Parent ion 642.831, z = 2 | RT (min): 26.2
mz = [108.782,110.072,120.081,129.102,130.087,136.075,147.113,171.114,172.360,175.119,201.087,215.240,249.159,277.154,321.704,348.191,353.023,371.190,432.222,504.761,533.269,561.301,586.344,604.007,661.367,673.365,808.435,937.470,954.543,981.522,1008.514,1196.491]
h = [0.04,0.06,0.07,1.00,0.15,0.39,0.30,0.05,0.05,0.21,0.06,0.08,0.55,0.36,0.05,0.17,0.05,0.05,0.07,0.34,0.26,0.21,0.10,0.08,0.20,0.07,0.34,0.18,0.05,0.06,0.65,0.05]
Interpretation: YLAEFKTGAER - 99%
Modifications: none; Molecular formula: C58H89N15O18; Theoretical neutral mass: 1283.6510 Da; Share of listed intensity explained: 65%; Backbone bonds with an ion: 9 of 10; Observed mass: 1283.647 Da; Order not shown by the fragments: G8-A9
Peak identities:
  120.08 F immonium
  136.08 Y immonium
  175.12 y1+
  201.09 int AE
  249.16 a2+
  277.15 b2+
  348.19 b3+
  432.22 y4+
  504.76 y9++
  533.27 y5+
  561.30 y10++
  661.37 y6+
  808.44 y7+
  937.47 y8+
  981.52 b9+
  1008.51 y9+

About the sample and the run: The protease used was trypsin. The measurements were made on Q Exactive HF.